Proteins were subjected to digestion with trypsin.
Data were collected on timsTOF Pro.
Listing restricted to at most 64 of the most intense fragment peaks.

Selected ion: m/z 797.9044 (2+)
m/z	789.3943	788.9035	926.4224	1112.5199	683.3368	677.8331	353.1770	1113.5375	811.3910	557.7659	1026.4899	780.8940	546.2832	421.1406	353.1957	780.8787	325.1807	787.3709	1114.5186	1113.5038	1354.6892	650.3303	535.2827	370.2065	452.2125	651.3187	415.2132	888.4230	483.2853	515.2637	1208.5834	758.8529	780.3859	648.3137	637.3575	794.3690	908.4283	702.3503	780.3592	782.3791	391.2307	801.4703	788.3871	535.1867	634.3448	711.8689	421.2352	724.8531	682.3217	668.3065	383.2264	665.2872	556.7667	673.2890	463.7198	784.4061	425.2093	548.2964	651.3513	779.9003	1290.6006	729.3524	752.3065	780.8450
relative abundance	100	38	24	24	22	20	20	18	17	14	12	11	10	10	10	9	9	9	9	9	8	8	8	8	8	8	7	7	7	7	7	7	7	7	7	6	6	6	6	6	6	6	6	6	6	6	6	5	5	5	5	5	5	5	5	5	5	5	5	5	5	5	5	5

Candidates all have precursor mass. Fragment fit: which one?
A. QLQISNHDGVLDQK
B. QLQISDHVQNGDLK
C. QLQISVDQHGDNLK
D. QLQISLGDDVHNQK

QLQISVDQHGDNLK, choice C. Matched b and y ions stand at 5 for A, 7 for B, 12 for C and 5 for D.

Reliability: 99%
Interpreted peaks: 353.1770 [b3-17]; 370.2065 [b3]; 415.2132 [int ISVD]; 463.7198 [y8^2+]; 483.2853 [b4]; 546.2832 [y5]; 556.7667 [y10^2+]; 668.3065 [b12^2+]; 683.3368 [y6]; 724.8531 [b13^2+]; 784.4061 [b7]; 788.9035 [precursor-18^2+]; 789.3943 [precursor-17^2+]; 794.3690 [y7-17]; 811.3910 [y7]; 908.4283 [y8-18]; 926.4224 [y8]; 1112.5199 [y10]; 1208.5834 [y11-17]